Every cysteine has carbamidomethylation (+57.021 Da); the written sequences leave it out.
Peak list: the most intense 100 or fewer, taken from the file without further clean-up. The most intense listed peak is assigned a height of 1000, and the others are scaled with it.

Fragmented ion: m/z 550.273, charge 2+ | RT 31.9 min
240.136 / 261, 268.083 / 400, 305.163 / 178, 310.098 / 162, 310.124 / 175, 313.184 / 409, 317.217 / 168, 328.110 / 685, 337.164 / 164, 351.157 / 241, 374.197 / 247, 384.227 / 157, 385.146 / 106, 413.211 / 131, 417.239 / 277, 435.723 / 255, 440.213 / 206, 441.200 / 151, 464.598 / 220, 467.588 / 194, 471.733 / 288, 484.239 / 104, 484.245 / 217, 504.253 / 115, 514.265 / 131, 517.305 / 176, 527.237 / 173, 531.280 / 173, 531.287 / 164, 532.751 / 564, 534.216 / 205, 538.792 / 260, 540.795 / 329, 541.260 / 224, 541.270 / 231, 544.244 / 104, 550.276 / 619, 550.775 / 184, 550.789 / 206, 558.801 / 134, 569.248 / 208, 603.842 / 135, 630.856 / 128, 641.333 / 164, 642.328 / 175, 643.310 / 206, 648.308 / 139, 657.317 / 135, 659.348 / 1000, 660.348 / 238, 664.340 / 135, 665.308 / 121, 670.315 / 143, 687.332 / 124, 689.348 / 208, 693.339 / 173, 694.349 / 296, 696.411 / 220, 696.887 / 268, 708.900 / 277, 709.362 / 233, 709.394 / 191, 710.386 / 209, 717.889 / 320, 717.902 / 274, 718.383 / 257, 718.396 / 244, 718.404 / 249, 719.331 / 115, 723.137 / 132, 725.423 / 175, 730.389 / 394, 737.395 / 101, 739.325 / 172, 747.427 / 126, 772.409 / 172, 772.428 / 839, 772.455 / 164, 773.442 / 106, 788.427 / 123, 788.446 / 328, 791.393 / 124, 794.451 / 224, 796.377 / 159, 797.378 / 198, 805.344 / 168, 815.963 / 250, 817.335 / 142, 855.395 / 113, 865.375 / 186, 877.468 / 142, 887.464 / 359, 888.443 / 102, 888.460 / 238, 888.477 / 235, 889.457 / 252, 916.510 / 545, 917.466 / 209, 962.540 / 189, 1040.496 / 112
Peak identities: y3 +LER 417.239 | y4 +N 531.287 | y5 +Q 659.348 | y6 +L 772.428 | y7 +D 887.464 | b3 +DPD 328.110 | b4 +L 441.200 | b5 +Q 569.248 | b7 +NL 796.377 | y4-17 514.265 | y5-18 641.333 | y5-17 642.328 | y7-17(2+) 435.723 | y8-17(2+) 484.245 | b3-18 310.098 | a5 541.260 | precursor-18(2+) 541.270 | y5 isotope 660.348 | y7 isotope 888.460 | y7 2nd isotope 889.457
Candidate: DPDLQNLER - very strong
Chemical formula: C45H74N14O18 | Cleavages seen: 6 of 8 | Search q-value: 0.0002 | Protein's organism: Candidatus Lokiarchaeum

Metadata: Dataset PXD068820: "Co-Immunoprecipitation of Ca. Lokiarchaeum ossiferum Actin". Sample source (organism): Candidatus Lokiarchaeum ossiferum. Sample details: material: formaldehyde-crosslinked cell lysate; treatment: anti-Lokiactin antibody pull-down; extract: immunoprecipitation, on-bead digest. Protease: trypsin. Acquisition was done on timsTOF HT.